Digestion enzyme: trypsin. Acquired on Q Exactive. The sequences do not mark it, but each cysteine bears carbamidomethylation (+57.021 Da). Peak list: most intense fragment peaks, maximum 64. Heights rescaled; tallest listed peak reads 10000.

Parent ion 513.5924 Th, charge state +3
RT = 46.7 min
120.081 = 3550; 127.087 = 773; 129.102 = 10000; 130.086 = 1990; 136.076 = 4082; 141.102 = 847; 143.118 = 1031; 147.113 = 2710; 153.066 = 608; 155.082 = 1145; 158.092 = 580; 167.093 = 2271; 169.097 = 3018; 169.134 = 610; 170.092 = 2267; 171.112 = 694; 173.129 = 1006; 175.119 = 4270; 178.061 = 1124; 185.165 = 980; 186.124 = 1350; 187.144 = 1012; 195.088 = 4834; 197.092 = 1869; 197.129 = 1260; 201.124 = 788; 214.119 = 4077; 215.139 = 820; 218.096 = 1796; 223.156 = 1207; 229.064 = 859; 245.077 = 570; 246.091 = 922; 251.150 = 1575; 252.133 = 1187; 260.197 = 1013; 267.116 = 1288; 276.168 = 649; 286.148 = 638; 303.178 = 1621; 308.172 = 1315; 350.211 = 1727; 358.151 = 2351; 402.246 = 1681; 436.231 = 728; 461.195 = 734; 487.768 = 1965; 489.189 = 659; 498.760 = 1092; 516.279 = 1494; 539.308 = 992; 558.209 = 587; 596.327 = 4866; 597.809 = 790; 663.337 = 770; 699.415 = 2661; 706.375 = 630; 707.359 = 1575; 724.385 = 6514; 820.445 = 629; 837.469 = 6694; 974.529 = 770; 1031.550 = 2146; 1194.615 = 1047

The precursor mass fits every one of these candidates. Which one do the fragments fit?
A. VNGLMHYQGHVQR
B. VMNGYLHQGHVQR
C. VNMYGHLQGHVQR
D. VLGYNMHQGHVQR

Candidate C: VNMYGHLQGHVQR.

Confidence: secure
Assigned peaks: 175.119 = y1 | 303.178 = y2 | 402.246 = y3 | 539.308 = y4 | 596.327 = y5 | 724.385 = y6 | 837.469 = y7 | 974.529 = y8 | 487.768 = y8^2+ | 1031.550 = y9 | 516.279 = y9^2+ | 1194.615 = y10 | 597.809 = y10^2+ | 663.337 = y11^2+ | 214.119 = b2 | 158.092 = y1-NH3 | 286.148 = y2-NH3 | 707.359 = y6-NH3 | 820.445 = y7-NH3 | 197.092 = b2-NH3 | 186.124 = a2 | 167.093 = int GH-CO | 195.088 = int GH | 218.096 = int NM-CO | 223.156 = int HL-CO | 246.091 = int NM | 251.150 = int HL | 308.172 = int GHL | 358.151 = int YGH | 436.231 = int GHLQ | 489.189 = int MYGH | 136.076 = imm. Y